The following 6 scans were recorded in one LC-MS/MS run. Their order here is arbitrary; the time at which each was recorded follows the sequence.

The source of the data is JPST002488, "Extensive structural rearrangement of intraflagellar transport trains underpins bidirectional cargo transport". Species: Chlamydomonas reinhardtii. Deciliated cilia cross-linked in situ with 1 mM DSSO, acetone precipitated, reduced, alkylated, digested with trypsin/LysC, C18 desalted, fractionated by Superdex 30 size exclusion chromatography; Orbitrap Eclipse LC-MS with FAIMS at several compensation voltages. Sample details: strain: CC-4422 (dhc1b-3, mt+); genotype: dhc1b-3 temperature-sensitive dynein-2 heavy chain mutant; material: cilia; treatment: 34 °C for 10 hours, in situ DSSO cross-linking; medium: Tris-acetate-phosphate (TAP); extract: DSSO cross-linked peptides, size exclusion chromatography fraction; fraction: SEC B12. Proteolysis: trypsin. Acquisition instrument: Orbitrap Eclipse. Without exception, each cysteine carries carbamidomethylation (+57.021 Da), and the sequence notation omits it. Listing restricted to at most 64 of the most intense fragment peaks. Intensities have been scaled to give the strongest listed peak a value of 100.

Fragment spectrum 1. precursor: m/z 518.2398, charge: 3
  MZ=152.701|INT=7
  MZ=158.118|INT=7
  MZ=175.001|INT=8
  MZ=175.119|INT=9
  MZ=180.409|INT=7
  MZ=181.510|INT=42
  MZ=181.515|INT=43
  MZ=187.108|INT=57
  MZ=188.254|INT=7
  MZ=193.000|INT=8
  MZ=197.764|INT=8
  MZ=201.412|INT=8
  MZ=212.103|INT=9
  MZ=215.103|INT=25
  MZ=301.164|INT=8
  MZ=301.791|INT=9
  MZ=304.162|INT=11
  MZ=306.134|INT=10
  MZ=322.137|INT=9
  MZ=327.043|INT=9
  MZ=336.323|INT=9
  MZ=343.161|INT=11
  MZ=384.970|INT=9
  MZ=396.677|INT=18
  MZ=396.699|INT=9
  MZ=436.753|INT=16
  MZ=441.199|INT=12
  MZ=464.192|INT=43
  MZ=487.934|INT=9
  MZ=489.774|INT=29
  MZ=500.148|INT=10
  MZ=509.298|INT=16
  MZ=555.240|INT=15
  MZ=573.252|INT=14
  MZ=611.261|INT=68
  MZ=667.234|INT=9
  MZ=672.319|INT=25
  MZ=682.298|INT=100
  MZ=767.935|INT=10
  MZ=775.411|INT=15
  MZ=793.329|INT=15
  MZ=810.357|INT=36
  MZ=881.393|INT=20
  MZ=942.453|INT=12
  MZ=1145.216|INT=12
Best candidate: DVQTEVAQAFCER
Assignment confidence: confident, 99%
Competing matches: none close
Ions assigned:
682.298 y5+
611.261 y4+
187.108 a2+
464.192 y3+
810.357 y6+
215.103 b2+
672.319 b6+
881.393 y7+
396.677 y6-H2O++
793.329 y6-NH3+
555.240 b5-H2O+
573.252 b5+
942.453 b9+
441.199 y7++
304.162 y2+
343.161 b3+
306.134 y4++
175.119 y1+
RT (min): 61.8

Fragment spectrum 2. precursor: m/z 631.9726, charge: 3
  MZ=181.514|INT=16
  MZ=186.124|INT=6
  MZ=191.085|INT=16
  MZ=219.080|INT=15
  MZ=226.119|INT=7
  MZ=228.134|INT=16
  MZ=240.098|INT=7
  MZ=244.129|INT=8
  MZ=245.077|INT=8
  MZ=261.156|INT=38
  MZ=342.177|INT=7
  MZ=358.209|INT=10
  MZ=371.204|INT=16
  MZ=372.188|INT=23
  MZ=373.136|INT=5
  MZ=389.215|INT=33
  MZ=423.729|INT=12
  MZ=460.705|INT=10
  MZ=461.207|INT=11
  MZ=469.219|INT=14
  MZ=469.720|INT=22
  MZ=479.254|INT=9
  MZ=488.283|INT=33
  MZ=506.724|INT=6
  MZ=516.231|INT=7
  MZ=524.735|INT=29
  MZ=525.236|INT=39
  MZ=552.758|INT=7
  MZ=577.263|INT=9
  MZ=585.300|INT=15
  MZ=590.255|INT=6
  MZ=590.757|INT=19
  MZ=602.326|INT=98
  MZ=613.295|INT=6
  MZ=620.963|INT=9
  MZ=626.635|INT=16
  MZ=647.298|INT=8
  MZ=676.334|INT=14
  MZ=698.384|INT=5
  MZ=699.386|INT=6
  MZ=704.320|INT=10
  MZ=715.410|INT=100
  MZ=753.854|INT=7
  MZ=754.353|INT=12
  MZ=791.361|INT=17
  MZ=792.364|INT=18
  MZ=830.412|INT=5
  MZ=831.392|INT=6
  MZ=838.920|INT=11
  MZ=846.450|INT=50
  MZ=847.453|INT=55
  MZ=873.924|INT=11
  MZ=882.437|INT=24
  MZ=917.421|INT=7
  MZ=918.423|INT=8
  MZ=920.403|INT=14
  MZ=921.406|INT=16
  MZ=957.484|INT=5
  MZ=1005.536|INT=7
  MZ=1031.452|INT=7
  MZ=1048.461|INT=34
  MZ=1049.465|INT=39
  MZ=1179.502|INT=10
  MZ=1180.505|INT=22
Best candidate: MSTKEVDEQMLNVQNK
Assignment confidence: confident, 99%
Competing matches: none close
Ions assigned:
715.410 y6+
602.326 y5+
846.450 y7+
1049.465 b9+ iso1
261.156 y2+
1048.461 b9+
389.215 y3+
488.283 y4+
524.735 b9++
372.188 y3-NH3+
791.361 b7+
921.406 b8+ iso1
228.134 int(LN)
371.204 y3-H2O+
191.085 a2+
585.300 y5-NH3+
219.080 b2+
920.403 b8+
676.334 b6+
423.729 y7++
461.207 b8++ iso1
358.209 y6++
460.705 b8++
1179.502 b10+
577.263 b5+
245.077 int(DE)
244.129 y2-NH3+
342.177 int(NVQ)
590.255 b10++
957.484 y8-NH3+
698.384 y6-NH3+
373.136 int(DEQ)
RT (min): 39.4

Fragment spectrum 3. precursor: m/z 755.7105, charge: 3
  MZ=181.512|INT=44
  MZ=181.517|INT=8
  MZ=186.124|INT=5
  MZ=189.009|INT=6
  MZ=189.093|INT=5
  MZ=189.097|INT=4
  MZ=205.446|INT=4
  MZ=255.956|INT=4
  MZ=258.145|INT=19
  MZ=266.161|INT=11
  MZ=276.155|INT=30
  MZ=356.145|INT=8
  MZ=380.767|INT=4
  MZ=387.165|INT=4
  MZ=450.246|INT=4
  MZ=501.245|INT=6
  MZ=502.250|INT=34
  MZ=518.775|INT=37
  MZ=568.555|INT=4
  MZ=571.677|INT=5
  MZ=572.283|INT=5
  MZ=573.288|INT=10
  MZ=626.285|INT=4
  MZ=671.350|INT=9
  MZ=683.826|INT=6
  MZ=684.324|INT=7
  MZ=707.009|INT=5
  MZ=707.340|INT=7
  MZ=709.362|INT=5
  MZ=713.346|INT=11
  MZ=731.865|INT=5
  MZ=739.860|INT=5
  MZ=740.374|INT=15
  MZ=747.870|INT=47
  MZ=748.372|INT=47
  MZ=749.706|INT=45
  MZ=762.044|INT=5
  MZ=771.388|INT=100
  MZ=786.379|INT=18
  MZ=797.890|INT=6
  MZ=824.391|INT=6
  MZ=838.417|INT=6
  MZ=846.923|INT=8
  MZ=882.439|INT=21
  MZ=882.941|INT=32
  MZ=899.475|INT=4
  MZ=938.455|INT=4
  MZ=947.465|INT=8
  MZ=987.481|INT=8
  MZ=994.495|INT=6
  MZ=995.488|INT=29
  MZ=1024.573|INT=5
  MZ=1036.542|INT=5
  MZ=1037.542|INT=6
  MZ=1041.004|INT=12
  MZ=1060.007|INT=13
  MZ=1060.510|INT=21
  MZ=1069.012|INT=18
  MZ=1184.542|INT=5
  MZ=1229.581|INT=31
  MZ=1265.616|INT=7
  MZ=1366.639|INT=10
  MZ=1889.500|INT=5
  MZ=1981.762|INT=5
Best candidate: KGWEAVDLTNDHKPTAPEEK
Assignment confidence: confident, 99%
Competing matches: none close
Ions assigned:
771.388 y7+
748.372 b13++ iso1
747.870 b13++
749.706 parent-H2O+++
518.775 y9++
502.250 y4+
882.941 y16++
1229.581 b11+
276.155 y2+
995.488 b18++
1060.510 y19-NH3++
882.439 b16++
258.145 y2-H2O+
786.379 b7+
1069.012 y19++
740.374 y13++
1060.007 b19++
266.161 int(HK)
1366.639 b12+
573.288 y5+
671.350 b6+
846.923 b15++
947.465 y17++
356.145 int(PEE)
684.324 b12++ iso1
1265.616 y11+
501.245 b4+
797.890 y14++
1037.542 y9+ iso1
683.826 b12++
572.283 b5+
1036.542 y9+
186.124 b2+
731.865 y13-NH3++
938.455 y17-H2O++
450.246 y8++
387.165 int(WEA)
RT (min): 33.7

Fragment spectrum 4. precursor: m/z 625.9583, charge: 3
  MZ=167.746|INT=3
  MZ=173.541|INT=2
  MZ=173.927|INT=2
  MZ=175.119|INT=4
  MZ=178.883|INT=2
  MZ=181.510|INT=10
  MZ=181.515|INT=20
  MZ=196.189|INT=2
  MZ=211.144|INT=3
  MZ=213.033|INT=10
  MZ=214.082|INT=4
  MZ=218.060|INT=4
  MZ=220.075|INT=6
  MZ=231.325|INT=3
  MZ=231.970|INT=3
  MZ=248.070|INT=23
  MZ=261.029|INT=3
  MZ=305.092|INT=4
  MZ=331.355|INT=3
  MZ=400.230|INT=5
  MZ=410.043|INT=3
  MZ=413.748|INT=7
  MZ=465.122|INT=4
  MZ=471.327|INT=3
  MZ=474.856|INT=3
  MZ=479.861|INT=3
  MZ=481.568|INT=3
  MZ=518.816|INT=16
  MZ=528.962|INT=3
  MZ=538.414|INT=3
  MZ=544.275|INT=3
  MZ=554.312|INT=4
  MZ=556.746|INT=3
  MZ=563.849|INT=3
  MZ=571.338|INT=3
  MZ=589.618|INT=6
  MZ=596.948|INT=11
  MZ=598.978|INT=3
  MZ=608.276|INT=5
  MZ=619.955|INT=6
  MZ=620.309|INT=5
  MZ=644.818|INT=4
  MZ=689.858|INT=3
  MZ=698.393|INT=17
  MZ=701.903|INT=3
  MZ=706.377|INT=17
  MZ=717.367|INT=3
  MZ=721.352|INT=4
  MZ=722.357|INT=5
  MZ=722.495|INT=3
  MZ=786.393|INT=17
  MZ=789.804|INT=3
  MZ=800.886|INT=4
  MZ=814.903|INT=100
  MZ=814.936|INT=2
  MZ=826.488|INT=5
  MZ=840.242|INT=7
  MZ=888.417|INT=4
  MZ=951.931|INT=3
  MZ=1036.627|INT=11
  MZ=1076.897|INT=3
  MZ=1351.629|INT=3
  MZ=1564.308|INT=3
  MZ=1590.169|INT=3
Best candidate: SCGCCSQPLKAGGLPQR
Assignment confidence: confident, 99%
Competing matches: none close
Ions assigned:
814.903 y15++
248.070 b2+
706.377 y13++
698.393 y7+
786.393 y14++
518.816 y10++
596.948 y16+++
1036.627 y10+
413.748 y8++
840.242 b7+
619.955 parent-H2O+++
220.075 a2+
400.230 y3+
826.488 y8+
218.060 int(CG)
305.092 b3+
175.119 y1+
465.122 b4+
211.144 int(PL)
RT (min): 29.1

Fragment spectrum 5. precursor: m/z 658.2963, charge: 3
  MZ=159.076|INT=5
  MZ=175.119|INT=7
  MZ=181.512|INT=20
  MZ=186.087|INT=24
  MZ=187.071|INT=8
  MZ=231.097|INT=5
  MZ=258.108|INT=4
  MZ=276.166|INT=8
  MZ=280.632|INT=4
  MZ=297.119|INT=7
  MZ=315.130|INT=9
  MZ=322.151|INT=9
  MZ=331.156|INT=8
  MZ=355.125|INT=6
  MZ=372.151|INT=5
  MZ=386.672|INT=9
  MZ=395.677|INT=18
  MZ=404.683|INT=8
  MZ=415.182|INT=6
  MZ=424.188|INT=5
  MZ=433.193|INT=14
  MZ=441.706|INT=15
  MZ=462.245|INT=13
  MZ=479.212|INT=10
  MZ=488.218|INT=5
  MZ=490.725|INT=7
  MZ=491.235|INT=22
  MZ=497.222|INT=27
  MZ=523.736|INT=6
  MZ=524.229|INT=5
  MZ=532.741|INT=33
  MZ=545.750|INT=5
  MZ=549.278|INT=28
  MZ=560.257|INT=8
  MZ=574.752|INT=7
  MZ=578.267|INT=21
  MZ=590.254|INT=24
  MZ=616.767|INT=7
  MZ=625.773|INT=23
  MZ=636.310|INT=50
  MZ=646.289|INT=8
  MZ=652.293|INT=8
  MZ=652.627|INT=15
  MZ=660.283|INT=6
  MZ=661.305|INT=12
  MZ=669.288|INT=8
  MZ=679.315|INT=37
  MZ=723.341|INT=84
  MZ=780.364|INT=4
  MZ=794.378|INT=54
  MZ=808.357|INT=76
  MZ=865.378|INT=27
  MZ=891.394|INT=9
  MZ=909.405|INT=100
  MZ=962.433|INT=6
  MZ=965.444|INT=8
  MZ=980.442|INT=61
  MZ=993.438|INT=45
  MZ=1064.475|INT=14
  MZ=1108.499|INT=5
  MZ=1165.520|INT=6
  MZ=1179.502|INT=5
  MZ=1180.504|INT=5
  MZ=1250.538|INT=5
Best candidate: RGNYSTEGQADASSSWTR
Assignment confidence: confident, 99%
Competing matches: none close
Ions assigned:
909.405 y8+
723.341 y6+
808.357 b7+
980.442 y9+
794.378 y7+
636.310 y5+
993.438 b9+
679.315 b6+
532.741 b10++
549.278 y4+
865.378 b8+
497.222 b9++
186.087 int(GQ)
590.254 b11++
625.773 b12++
491.235 b4+
578.267 b5+
395.677 b7-H2O++
652.627 parent-NH3+++
433.193 b8++
1064.475 b10+
462.245 y3+
661.305 b6-H2O+
891.394 y8-H2O+
315.130 int(EGQ)
652.293 parent-H2O+++
965.444 a9+
276.166 y2+
404.683 b7++
331.156 b6-H2O++
669.288 b13++
187.071 int(EG)
560.257 b5-H2O+
175.119 y1+
616.767 b12-H2O++
490.725 y9++
574.752 y11-NH3++
297.119 int(EGQ-H2O)
962.433 y9-H2O+
523.736 b10-H2O++
1165.520 y11+
660.283 b13-H2O++
1180.504 b11+ iso1
372.151 int(GQAD)
524.229 b10-NH3++
159.076 int(AS)
424.188 b8-H2O++
488.218 b9-H2O++
545.750 y10-H2O++
1108.499 y10+
1250.538 b12+
231.097 int(TE)
1179.502 b11+
780.364 a7+
280.632 b5-H2O++
258.108 int(ADA)
RT (min): 28.5

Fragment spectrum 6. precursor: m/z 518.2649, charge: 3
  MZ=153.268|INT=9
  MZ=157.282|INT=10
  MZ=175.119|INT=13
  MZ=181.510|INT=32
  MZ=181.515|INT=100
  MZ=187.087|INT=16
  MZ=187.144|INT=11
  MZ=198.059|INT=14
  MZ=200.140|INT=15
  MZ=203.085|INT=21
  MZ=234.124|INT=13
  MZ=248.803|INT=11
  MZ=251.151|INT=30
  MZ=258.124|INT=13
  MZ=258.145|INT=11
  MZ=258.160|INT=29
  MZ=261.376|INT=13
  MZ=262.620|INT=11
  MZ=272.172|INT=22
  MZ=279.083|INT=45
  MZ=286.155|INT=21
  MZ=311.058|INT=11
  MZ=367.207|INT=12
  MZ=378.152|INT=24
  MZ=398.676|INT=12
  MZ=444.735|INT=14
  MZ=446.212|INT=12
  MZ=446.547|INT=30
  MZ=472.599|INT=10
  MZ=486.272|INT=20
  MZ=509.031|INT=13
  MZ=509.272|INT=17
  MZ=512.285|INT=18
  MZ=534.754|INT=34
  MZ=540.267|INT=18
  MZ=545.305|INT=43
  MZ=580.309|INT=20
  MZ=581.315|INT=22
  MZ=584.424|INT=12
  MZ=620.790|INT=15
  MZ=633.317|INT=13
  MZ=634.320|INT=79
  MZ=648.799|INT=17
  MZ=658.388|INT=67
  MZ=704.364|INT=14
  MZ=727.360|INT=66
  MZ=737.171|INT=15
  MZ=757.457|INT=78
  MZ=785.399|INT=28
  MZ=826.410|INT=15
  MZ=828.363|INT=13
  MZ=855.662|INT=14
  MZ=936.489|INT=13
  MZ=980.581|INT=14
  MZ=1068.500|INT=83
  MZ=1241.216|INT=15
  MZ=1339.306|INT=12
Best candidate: VWAKPDEFASFQK
Assignment confidence: confident, 99%
Competing matches: none close
Ions assigned:
1068.500 y9+
634.320 y11++
727.360 y12++
534.754 y9++
258.160 a2+
286.155 b2+
580.309 y5+
509.272 y4+
826.410 b7+
258.145 y2-NH3+
RT (min): 47.3